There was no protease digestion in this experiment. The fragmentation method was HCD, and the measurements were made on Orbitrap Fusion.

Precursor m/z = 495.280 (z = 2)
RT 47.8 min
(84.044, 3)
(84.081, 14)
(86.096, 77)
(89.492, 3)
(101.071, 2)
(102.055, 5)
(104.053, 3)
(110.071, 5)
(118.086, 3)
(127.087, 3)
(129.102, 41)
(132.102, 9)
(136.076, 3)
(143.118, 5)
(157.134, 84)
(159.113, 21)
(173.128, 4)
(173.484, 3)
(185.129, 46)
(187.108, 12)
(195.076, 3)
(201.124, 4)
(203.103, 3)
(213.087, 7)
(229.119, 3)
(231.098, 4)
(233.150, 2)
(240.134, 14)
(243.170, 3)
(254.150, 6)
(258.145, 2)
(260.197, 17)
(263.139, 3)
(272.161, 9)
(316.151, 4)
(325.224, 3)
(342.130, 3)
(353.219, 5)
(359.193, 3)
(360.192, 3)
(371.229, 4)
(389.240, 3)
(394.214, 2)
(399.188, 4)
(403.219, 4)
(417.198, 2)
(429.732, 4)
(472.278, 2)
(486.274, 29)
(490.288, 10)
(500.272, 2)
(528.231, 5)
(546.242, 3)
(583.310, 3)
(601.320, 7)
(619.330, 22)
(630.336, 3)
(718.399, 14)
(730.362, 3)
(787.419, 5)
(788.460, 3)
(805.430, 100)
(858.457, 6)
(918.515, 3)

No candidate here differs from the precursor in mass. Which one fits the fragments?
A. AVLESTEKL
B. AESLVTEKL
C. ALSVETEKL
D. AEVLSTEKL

C; ALSVETEKL.

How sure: 99%
Ion assignments: imm. E-H2O 84.04 | imm. K-NH3 84.08 | imm. L/I 86.10 | imm. E 102.06 | y1 132.10 | a2 157.13 | int(SV-CO) 159.11 | int(LS-CO) 173.13 | b2 185.13 | int(SV) 187.11 | int(LS) 201.12 | int(ET-CO) 203.10 | int(ET-H2O) 213.09 | int(VE) 229.12 | int(ET) 231.10 | int(EK-H2O) 240.13 | y2-NH3 243.17 | b3-H2O 254.15 | int(EK) 258.15 | y2 260.20 | b3 272.16 | int(SVE) 316.15 | b4-H2O 353.22 | int(TEK) 359.19 | b4 371.23 | y3 389.24 | y7-H2O^2+ 394.21 | y7^2+ 403.22 | int(SVET) 417.20 | b8^2+ 429.73 | y4-H2O 472.28 | p-H2O^2+ 486.27 | y4 490.29 | b5 500.27 | b6-H2O 583.31 | b6 601.32 | y5 619.33 | y6 718.40 | b7 730.36 | y7-H2O 787.42 | y7 805.43 | b8 858.46 | y8 918.52